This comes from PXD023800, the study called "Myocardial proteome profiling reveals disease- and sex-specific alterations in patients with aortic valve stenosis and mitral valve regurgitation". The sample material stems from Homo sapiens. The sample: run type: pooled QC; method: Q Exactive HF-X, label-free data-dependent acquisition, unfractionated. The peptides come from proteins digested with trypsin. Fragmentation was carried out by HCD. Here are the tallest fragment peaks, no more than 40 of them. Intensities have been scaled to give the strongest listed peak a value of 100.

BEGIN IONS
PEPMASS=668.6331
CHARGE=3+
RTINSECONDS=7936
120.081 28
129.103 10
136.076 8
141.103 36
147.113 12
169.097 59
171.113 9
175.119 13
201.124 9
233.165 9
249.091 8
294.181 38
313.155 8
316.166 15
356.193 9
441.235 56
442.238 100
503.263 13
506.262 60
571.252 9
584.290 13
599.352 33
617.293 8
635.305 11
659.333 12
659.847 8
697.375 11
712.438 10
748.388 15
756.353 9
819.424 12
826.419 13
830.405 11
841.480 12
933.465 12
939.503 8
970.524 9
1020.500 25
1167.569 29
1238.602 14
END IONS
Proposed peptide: MEGDLNEM[+15.9949]EIQ[+0.9840]LSHANR - likely, 70%; alternatively M[+15.9949]EGDLNEMEIQ[+0.9840]LSHANR - unlikely, 20%
Measured neutral mass: 2002.877 Da
Marked peaks, taking the likeliest candidate: 175.119 (y1) | 584.290 (y5) | 697.375 (y6) | 826.419 (y7) | 939.503 (y8)